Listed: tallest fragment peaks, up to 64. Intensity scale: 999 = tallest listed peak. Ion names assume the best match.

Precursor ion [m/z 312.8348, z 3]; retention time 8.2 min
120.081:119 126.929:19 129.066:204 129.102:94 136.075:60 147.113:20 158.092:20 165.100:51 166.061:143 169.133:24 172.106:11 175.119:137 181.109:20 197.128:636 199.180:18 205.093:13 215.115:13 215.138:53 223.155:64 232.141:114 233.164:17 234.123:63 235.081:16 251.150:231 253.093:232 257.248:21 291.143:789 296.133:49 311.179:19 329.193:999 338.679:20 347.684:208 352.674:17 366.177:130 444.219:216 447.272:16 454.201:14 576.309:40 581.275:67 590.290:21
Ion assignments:
175.119  y1 +R
232.141  y2 +G
329.193  y3 +P
165.100  y3²⁺
444.219  y4 +D
581.275  y5 +H
291.143  y5²⁺
347.684  y6²⁺ +I
158.092  y1-NH3
215.115  y2-NH3
338.679  y6-H2O²⁺
590.290  b5-H2O
215.138  a2
223.155  IH-CO internal
251.150  IH internal
253.093  HD internal
366.177  IHD internal
Candidate: EIIHDPGR
Conf.: confident, 99%
Modified residues: none
Elemental formula: C40H65N13O13
Theoretical neutral mass: 935.4825 Da
Error: +0.1 ppm
Explained intensity: 67%
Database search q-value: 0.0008
Stretches of unproven order: E1-I2

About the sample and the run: Digested with trypsin. The peptide ions were fragmented by HCD.